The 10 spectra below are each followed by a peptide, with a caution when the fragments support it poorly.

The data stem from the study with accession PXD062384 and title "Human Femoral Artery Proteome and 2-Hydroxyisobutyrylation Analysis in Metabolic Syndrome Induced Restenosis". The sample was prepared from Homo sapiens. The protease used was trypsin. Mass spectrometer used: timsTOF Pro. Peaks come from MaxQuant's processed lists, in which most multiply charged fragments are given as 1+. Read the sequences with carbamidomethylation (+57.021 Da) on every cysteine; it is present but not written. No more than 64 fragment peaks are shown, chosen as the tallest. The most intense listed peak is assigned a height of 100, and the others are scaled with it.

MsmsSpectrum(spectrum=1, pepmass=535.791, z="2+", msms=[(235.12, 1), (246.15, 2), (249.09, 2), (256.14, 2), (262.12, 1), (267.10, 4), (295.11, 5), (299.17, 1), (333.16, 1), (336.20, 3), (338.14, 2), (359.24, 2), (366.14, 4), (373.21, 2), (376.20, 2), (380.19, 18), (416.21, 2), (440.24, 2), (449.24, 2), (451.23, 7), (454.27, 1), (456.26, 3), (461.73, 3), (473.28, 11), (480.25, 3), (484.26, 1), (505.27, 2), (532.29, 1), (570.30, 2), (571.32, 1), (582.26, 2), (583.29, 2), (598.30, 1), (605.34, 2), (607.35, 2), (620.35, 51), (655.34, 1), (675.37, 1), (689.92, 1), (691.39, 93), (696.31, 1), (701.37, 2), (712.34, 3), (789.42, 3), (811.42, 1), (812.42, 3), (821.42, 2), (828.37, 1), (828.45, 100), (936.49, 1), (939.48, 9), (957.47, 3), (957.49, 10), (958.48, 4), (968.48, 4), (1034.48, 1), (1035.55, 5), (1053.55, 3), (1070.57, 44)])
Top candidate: LEHAFNIAR
How sure: confident
Fragment matches: 246.15 y2 | 262.12 int(FN) | 299.17 int(NIA) | 333.16 int(AFN) | 338.14 int(EHA) | 359.24 y3 | 380.19 b3 | 451.23 b4 | 456.26 y4-NH3 | 473.28 y4 | 570.30 a5 | 598.30 b5 | 620.35 y5 | 691.39 y6 | 712.34 b6 | 811.42 y7-NH3 | 828.45 y7 | 939.48 y8-H2O | 957.49 y8 | 1070.57 prec

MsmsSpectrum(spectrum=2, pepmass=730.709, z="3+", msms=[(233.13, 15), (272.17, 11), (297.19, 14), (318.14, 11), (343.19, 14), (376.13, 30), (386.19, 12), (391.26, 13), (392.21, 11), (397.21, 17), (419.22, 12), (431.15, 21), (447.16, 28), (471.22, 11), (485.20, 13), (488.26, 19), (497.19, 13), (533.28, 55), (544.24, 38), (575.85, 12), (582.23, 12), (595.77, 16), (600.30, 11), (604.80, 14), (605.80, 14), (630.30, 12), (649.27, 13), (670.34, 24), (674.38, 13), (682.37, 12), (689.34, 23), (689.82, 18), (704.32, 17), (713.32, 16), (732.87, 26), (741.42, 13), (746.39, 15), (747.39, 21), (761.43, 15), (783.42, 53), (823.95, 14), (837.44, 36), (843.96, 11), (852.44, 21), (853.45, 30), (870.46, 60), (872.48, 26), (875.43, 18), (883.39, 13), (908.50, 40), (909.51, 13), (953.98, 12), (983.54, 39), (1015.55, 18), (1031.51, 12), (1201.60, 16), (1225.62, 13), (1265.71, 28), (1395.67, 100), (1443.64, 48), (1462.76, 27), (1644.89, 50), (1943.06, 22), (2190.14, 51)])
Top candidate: CSQAVYAAEKVIGAGKSWHK
How sure: confident
Fragment matches: 343.19 y5++ | 376.13 b3 | 447.16 b4 | 595.77 b11-NH3++ | 689.34 b13++ | 741.42 y14++ | 852.44 y8-H2O | 870.46 y8 | 872.48 y16++ | 953.98 b18++ | 983.54 y9 | 1015.55 y19++ | 1644.89 y15 | 1943.06 y18

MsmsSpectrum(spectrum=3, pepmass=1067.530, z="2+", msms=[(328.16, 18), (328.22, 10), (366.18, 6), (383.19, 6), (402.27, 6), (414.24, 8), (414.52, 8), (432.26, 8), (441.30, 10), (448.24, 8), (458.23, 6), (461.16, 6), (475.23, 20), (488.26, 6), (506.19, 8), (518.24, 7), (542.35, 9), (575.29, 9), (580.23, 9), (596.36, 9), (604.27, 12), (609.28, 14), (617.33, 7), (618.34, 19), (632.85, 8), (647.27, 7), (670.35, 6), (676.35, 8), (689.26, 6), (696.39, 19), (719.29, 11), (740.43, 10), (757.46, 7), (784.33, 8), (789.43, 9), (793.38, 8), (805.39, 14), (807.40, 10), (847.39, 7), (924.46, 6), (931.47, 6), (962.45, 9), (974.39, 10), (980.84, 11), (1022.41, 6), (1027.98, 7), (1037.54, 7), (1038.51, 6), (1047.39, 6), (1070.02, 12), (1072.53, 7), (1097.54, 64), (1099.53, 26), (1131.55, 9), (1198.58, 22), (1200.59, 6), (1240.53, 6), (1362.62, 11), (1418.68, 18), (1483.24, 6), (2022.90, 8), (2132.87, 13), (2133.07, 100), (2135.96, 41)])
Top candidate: TIIITCSFTPGSCTLTAYK
How sure: fairly confident
Fragment matches: 328.22 b3 | 441.30 b4 | 542.35 b5 | 696.39 y6 | 789.43 b7 | 847.39 y15++ | 1037.54 b9 | 1097.54 y10 | 1198.58 y11

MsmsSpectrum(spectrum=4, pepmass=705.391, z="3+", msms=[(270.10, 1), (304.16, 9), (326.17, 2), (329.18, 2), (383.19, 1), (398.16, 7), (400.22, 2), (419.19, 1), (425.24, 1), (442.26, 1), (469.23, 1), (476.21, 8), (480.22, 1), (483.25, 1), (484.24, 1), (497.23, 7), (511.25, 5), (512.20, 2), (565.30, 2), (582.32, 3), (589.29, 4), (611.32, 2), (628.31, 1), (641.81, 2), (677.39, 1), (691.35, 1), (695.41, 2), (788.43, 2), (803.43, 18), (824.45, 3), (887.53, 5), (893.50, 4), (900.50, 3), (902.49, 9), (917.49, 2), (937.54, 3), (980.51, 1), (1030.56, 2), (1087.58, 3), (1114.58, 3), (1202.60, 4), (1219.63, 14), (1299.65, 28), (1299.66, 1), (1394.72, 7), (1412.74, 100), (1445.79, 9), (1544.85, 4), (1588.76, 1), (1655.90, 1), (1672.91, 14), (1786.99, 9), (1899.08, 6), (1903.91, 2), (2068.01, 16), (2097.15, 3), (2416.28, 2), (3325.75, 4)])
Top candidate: TNLLQVCERIPTISTQLK
How sure: fairly confident
Fragment matches: 329.18 b3 | 425.24 b4-NH3 | 442.26 b4 | 887.53 y8 | 893.50 y15++ | 1114.58 b9 | 1445.79 y12 | 1544.85 y13 | 1655.90 y14-NH3 | 1672.91 y14 | 1899.08 y16

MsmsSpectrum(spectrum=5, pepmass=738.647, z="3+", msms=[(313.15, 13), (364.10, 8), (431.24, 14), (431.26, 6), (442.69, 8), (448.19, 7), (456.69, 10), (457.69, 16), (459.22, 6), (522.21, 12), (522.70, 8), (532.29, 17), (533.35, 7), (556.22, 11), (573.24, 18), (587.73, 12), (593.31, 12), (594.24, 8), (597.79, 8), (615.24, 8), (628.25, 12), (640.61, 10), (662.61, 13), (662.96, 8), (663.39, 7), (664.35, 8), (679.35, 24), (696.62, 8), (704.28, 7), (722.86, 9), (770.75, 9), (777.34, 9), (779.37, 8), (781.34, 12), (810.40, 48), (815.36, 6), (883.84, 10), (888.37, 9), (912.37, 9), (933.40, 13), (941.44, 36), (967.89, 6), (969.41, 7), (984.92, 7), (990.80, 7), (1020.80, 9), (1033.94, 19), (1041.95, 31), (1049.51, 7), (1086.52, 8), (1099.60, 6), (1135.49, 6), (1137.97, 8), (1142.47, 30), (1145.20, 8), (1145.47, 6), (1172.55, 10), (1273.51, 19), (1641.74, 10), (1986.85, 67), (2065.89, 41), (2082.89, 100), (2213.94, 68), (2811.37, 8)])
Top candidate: MPSQMEHAMETMMFTFHK
How sure: confident
Fragment matches: 431.24 y3 | 456.69 b8++ | 522.21 b9++ | 532.29 y4 | 573.24 int(PSQME) | 628.25 b11-H2O++ | 679.35 y5 | 704.28 b6 | 810.40 y6 | 883.84 b15-NH3++ | 912.37 b8 | 941.44 y7 | 1041.95 y17++ | 1273.51 b11 | 2082.89 y17 | 2213.94 prec

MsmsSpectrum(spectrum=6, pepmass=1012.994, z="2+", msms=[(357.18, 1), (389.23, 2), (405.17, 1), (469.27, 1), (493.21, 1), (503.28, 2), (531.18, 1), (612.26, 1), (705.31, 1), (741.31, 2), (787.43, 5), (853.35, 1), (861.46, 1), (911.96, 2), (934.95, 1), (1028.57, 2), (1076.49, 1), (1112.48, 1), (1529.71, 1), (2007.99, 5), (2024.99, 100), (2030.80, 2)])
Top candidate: (-17.03)-QNEKEEQQLQGNINELK
How sure: fairly confident
Fragment matches: 389.23 y3 | 503.28 y4 | 612.26 b5 | 705.31 b12++ | 741.31 b6 | 787.43 y7 | 1028.57 y9

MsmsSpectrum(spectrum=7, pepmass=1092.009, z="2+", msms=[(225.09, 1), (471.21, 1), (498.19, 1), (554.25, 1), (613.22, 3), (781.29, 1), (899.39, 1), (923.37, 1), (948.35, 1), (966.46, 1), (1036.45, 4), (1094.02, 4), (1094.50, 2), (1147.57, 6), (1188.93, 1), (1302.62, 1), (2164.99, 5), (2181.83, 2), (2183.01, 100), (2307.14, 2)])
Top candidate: HSASDDYFIPSQAFLEAER
How sure: fairly confident
Fragment matches: 225.09 b2 | 498.19 b5 | 613.22 b6 | 923.37 b8 | 1036.45 b9 | 1147.57 y10 | 2183.01 prec

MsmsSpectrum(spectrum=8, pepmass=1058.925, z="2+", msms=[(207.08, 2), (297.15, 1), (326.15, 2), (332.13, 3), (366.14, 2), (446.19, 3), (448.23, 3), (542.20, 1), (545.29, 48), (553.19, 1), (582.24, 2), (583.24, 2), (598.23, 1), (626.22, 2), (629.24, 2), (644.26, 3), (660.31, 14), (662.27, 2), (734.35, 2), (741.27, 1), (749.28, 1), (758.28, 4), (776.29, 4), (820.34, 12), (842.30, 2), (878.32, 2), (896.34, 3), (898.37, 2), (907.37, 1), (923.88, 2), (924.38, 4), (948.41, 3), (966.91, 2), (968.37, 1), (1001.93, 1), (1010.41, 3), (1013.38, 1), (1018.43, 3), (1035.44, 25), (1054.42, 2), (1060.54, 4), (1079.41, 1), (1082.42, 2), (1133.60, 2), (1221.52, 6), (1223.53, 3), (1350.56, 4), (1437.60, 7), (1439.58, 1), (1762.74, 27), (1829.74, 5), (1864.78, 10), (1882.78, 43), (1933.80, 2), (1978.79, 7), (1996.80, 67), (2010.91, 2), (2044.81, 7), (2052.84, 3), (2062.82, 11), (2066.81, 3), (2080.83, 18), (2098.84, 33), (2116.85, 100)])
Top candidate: DATDRCCVTHDCCYKR
How sure: tentative
Fragment matches: 1079.41 b9 | 1221.52 y9-NH3 | 1829.74 y13 | 2116.85 prec

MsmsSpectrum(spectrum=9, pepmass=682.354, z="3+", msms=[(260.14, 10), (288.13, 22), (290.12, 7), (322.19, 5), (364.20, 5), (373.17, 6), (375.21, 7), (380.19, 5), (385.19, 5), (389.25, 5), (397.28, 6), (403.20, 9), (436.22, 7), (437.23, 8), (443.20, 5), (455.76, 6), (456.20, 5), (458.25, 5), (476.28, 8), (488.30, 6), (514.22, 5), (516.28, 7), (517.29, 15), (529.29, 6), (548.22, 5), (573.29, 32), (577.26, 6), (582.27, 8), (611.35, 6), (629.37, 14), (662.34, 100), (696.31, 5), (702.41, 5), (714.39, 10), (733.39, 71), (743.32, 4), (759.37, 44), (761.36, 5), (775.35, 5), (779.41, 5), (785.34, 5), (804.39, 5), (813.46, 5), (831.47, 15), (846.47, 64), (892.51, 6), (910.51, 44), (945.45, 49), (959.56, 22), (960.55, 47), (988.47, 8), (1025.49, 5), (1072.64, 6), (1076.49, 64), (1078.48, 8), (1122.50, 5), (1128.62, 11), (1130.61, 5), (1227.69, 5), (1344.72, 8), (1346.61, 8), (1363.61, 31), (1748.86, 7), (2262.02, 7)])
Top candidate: LALCSADSVAFPVLTHSTR
How sure: fairly confident
Fragment matches: 455.76 y8++ | 458.25 b4 | 529.29 y9++ | 714.39 y6 | 813.46 y7 | 892.51 y8-H2O | 910.51 y8 | 988.47 b10 | 1128.62 y10 | 1227.69 y11

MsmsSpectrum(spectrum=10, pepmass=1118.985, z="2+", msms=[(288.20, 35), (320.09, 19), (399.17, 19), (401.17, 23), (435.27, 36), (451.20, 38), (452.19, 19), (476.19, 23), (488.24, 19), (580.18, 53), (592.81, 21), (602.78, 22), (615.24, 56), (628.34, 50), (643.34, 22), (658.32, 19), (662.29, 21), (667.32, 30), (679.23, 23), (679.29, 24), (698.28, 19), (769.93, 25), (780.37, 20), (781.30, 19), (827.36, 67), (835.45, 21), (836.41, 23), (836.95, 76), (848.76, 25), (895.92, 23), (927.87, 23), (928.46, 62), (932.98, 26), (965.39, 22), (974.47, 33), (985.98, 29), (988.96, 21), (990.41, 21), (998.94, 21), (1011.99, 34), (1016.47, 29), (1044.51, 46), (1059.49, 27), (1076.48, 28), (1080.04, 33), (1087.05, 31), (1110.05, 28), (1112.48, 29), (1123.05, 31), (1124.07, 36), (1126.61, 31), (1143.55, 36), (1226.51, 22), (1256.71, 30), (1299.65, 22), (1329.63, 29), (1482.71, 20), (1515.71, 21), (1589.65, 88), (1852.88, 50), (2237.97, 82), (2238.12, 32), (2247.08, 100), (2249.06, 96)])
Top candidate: DM(+15.99)GEMVTQGQTDAQYMFLR
How sure: leaning
Alternative assignments: DMGEM(+15.99)VTQGQTDAQYMFLR, doubtful
Fragment matches for the leading candidate: 288.20 y2 | 320.09 b3 | 435.27 y3 | 580.18 b5 | 615.24 b6-CH4SO | 679.23 b6 | 928.46 y7 | 1329.63 y11